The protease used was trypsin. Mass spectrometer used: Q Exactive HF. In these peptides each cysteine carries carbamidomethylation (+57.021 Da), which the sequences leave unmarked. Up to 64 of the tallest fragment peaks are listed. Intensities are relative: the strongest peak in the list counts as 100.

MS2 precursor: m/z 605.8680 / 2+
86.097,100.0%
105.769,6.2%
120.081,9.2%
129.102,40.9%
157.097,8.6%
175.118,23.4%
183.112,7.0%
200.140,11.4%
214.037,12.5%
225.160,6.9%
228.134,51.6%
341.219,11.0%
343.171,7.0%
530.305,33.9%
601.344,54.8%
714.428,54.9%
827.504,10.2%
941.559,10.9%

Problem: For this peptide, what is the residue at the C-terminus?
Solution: R = arginine.

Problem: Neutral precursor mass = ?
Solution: Result 1209.721 Da; calc: (m/z − 1.00728) × 2.

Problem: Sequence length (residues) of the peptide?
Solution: The peptide is 12 residues long.

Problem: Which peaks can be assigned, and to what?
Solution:
m/z 175.118: y1
m/z 530.305: y5
m/z 601.344: y6
m/z 714.428: y7
m/z 827.504: y8
m/z 941.559: y9
m/z 157.097: b2
m/z 343.171: y3-NH3
m/z 129.102: a2
m/z 200.140: LN-CO internal
m/z 228.134: LN internal
m/z 341.219: LNL internal
m/z 86.097: imm(L/I)

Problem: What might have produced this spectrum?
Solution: GVLNLLAGLGQR
P(correct): 0.99